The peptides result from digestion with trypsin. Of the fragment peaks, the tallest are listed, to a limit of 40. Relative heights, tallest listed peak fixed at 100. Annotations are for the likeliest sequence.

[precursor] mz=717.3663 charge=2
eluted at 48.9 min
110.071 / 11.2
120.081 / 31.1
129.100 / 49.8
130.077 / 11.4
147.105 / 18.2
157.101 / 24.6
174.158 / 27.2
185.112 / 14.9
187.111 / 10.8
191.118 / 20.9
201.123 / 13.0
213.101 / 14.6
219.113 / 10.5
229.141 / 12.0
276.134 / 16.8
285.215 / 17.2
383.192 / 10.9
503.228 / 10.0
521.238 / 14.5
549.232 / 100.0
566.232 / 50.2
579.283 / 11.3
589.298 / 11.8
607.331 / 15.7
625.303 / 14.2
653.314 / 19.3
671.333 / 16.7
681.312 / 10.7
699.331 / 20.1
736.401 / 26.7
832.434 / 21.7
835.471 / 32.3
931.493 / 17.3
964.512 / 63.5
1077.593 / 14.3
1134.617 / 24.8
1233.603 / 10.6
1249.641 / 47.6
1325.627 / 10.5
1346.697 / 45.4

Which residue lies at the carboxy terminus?
That is arginine (R).

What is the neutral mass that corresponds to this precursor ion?
The m/z less the proton mass (1.00728), all multiplied by 2, is 1432.718 Da.

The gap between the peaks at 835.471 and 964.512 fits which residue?
The difference is 129.041, which corresponds to glutamate (E), residue mass 129.043.

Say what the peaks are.
120.081 → Imm-F
383.192 → int(PN(deam)GI)
681.312 → b7-NH3
736.401 → y6
835.471 → y7
964.512 → y8
1077.593 → y9
1134.617 → y10
1249.641 → y11
1346.697 → y12

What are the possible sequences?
{"SPN(deam)GIEVEIFTAR": 0.99}

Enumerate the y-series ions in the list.
y6, y7, y8, y9, y10, y11 and y12.